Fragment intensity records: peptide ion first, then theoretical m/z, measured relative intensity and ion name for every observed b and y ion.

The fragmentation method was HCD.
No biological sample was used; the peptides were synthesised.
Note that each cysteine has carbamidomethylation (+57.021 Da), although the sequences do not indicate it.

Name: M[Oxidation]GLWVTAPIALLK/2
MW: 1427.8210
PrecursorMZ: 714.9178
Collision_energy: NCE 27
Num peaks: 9
205.064 255 b2
318.148 849 b3
504.228 337 b4
603.296 148 b5
654.455 242 y6
725.492 179 y7
826.540 916 y8
925.608 640 y9
1111.687 999 y10

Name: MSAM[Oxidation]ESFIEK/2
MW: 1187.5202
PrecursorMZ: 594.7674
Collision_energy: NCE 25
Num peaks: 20
147.113 438 y1
219.080 703 b2
276.155 338 y2
290.117 203 b3
389.239 147 y3
437.152 199 b4
450.213 311 y7 2+
485.731 948 y8 2+
529.247 612 y9 2+
536.308 155 y4
566.195 85 b5
623.340 423 y5
653.227 34 b6
752.383 732 y6
800.295 70 b7
899.418 619 y7
913.379 64 b8
970.455 950 y8
1042.422 63 b9
1057.487 999 y9

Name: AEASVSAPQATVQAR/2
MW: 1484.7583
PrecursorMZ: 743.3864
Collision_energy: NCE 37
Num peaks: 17
175.119 84 y1
201.087 334 b2
246.156 25 y2
272.124 134 b3
359.156 54 b4
374.215 53 y3
435.743 71 y8 2+
473.283 30 y4
574.331 42 y5
645.368 76 y6
773.426 53 y7
870.479 999 y8
941.516 227 y9
1028.548 617 y10
1127.617 109 y11
1214.649 77 y12
1285.686 41 y13

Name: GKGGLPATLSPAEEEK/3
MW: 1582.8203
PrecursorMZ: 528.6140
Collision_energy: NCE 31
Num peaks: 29
147.113 90 y1
186.124 94 b2
255.655 101 b6 2+
276.155 64 y2
291.174 14 b7 2+
300.167 6 b4
303.142 7 y5 2+
341.698 72 b8 2+
351.669 537 y6 2+
395.185 135 y7 2+
398.240 30 b9 2+
405.198 86 y3
413.251 196 b5
441.756 44 b10 2+
451.727 6 y8 2+
510.303 23 b6
534.241 126 y4
581.341 215 b7
586.296 15 y11 2+
605.278 201 y5
671.348 7 y13 2+
682.388 394 b8
702.330 999 y6
789.362 529 y7
795.472 134 b9
882.504 55 b10
902.447 100 y8
1003.494 34 y9
1074.531 10 y10

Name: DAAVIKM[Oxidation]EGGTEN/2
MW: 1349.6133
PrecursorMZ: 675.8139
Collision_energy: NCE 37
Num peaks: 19
133.061 317 y1
187.071 691 b2
258.108 999 b3
262.103 32 y2
357.177 321 b4
363.151 19 y3
373.199 5 b7 2+
420.173 6 y4
470.261 48 b5
477.194 12 y5
598.356 6 b6
606.237 12 y6
745.391 28 b7
753.272 14 y7
874.434 17 b8
881.367 64 y8
931.455 26 b9
994.451 47 y9
1093.519 8 y10

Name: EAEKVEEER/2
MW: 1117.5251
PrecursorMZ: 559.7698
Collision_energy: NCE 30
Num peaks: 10
175.119 320 y1
304.162 422 y2
330.130 80 b3
395.209 118 y6 2+
459.730 121 y7 2+
495.249 262 y8 2+
562.247 570 y4
661.315 999 y5
789.410 218 y6
918.453 98 y7

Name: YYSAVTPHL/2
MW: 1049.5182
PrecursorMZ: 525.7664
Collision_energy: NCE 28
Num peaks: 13
132.102 20 y1
269.161 146 y2
327.134 254 b2
362.703 7 y7 2+
366.214 528 y3
414.166 67 b3
444.235 7 y8 2+
467.261 137 y4
485.203 15 b4
566.330 140 y5
637.367 148 y6
724.399 999 y7
887.462 137 y8

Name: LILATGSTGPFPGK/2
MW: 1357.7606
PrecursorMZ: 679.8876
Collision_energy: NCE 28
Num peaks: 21
147.113 70 y1
204.134 74 y2
227.175 999 b2
301.187 614 y3
340.259 435 b3
411.297 166 b4
474.743 104 y10 2+
510.261 22 y11 2+
512.344 72 b5
545.308 72 y5
566.803 197 y12 2+
569.366 29 b6
602.330 184 y6
623.346 49 y13 2+
703.377 131 y7
790.409 164 y8
847.431 534 y9
948.479 715 y10
1019.516 643 y11
1058.588 52 b11
1132.600 742 y12

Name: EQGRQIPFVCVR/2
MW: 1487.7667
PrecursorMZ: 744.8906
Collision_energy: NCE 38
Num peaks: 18
175.119 610 y1
258.108 65 b2
274.187 70 y2
356.690 20 b6 2+
405.217 34 b7 2+
434.218 103 y3
471.231 168 b4
533.286 67 y4
599.290 117 b5
616.340 35 y10 2+
680.355 381 y5
680.369 381 y11 2+
712.374 263 b6
777.408 999 y6
890.492 174 y7
956.495 177 b8
1018.550 202 y8
1055.563 153 b9

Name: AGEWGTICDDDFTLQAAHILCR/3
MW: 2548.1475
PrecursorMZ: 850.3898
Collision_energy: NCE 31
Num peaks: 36
129.066 316 b2
175.119 336 y1
258.108 585 b3
335.150 288 y2
349.692 60 y5 2+
385.211 54 y6 2+
420.729 49 y7 2+
444.188 261 b4
448.234 698 y3
484.758 74 y8 2+
501.209 250 b5
541.300 89 y9 2+
561.318 547 y4
591.824 85 y10 2+
602.257 110 b6
665.358 186 y11 2+
698.377 769 y5
715.341 49 b7
722.872 138 y12 2+
769.414 630 y6
780.385 216 y13 2+
837.899 257 y14 2+
840.451 905 y7
917.914 999 y15 2+
968.509 782 y8
974.456 494 y16 2+
1024.980 194 y17 2+
1053.491 485 y18 2+
1081.594 475 y9
1146.530 112 y19 2+
1182.641 439 y10
1329.710 136 y11
1444.737 96 y12
1559.763 86 y13
1674.790 90 y14
1834.821 62 y15

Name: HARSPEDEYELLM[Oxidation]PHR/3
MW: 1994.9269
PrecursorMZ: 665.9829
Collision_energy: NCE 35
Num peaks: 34
175.119 457 y1
183.106 19 b3 2+
205.119 49 y3 2+
209.103 110 b2
226.622 23 b4 2+
275.148 16 b5 2+
278.637 38 y4 2+
312.178 84 y2
335.179 34 y5 2+
339.670 144 b6 2+
365.204 67 b3
391.721 37 y6 2+
397.183 999 b7 2+
409.231 925 y3
452.236 48 b4
461.704 975 b8 2+
543.236 438 b9 2+
556.266 319 y4
607.757 910 b10 2+
664.299 225 b11 2+
669.350 382 y5
678.332 123 b6
720.841 30 b12 2+
782.434 245 y6
793.359 513 b7
794.359 129 b13 2+
894.423 101 y14 2+
911.477 161 y7
922.401 624 b8
929.941 19 y15 2+
1074.540 44 y8
1085.465 118 b9
1214.507 266 b10
1327.591 44 b11

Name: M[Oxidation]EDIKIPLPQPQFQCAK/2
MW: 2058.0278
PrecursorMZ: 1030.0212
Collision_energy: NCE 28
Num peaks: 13
392.112 143 b3
505.196 153 b4
552.269 67 y9 2+
633.291 111 b5
746.375 382 b6
834.469 73 y14 2+
878.419 274 y7
956.503 105 y16 2+
956.512 105 b8
1103.530 270 y9
1313.667 999 y11
1426.751 123 y12
1554.846 59 y13

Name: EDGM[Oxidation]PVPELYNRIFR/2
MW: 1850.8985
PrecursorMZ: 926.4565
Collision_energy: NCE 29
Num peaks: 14
175.119 278 y1
302.098 123 b3
322.187 37 y2
435.271 27 y3
449.134 81 b4
491.285 62 y7 2+
604.333 228 y9 2+
645.255 49 b6
702.393 277 y11 2+
804.422 999 y13 2+
861.935 81 y14 2+
981.563 90 y7
1207.658 193 y9
1403.779 59 y11

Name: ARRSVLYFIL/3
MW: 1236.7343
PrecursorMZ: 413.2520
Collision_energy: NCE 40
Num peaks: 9
132.102 905 y1
236.143 308 b4 2+
285.677 325 b5 2+
342.219 848 b6 2+
423.751 999 b7 2+
497.285 281 b8 2+
570.347 88 b5
683.431 381 b6
846.494 342 b7